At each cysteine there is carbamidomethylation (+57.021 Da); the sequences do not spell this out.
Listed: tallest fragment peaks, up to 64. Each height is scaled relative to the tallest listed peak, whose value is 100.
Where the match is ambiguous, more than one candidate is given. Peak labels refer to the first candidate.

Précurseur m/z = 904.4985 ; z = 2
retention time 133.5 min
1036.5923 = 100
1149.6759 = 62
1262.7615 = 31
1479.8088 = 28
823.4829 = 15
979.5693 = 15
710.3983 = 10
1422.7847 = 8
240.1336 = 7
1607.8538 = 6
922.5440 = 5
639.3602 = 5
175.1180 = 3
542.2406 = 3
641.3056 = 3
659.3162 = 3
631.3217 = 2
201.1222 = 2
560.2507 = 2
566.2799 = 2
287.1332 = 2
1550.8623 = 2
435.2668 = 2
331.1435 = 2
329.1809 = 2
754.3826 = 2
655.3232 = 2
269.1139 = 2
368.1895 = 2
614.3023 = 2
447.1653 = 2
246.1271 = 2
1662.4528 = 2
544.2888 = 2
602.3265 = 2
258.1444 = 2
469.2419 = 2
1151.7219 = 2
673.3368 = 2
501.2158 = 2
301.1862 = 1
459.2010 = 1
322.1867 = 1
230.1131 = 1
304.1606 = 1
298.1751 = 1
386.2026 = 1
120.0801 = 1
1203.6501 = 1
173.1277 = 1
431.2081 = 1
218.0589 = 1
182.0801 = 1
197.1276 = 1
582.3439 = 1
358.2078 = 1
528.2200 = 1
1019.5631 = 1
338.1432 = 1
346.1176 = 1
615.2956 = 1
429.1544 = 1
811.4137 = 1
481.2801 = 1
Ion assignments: 1036.5923 [y10], 1149.6759 [y11], 1262.7615 [y12], 1479.8088 [y14], 823.4829 [y7], 979.5693 [y9], 710.3983 [y6], 1422.7847 [y13], 240.1336 [b3-H2O], 1607.8538 [y16], 922.5440 [y8], 639.3602 [y5], 175.1180 [y1], 641.3056 [b7-H2O], 659.3162 [b7], 631.3217 [a7], 201.1222 [b2], 287.1332 [TGAG internal], 1550.8623 [y15], 435.2668 [y3], 331.1435 [GCL internal], 329.1809 [b4], 754.3826 [b8-H2O], 368.1895 [b5-H2O], 258.1444 [b3], 301.1862 [a4], 322.1867 [y2], 230.1131 [TGA internal], 386.2026 [b5], 120.0801 [immonium F], 173.1277 [a2], 218.0589 [GC internal], 582.3439 [y4], 358.2078 [a5], 528.2200 [b6-H2O], 1019.5631 [y10-NH3], 346.1176 [GAGC internal], 811.4137 [b9-H2O]
Possible identities:
1. VTGAGCLLGGVIAGFLFR 0.99
Modified residues: only the fixed ones
Mass error: +0.5 ppm
Bond coverage: 16 of 17
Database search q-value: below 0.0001
From protein: Hydroxyethylthiazole kinase (thiM, P66922)
Position in protein: 185-202
Measured neutral mass: 1806.982 Da
Residues whose order the peaks leave open: V1-T2

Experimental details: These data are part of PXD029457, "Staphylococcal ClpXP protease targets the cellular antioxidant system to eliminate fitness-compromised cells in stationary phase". The biological material was derived from Staphylococcus aureus. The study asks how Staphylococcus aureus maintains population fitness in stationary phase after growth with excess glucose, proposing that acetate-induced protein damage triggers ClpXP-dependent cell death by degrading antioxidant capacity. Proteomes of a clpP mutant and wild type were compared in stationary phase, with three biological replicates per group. The digestion used trypsin. Instrument: Orbitrap Fusion Lumos.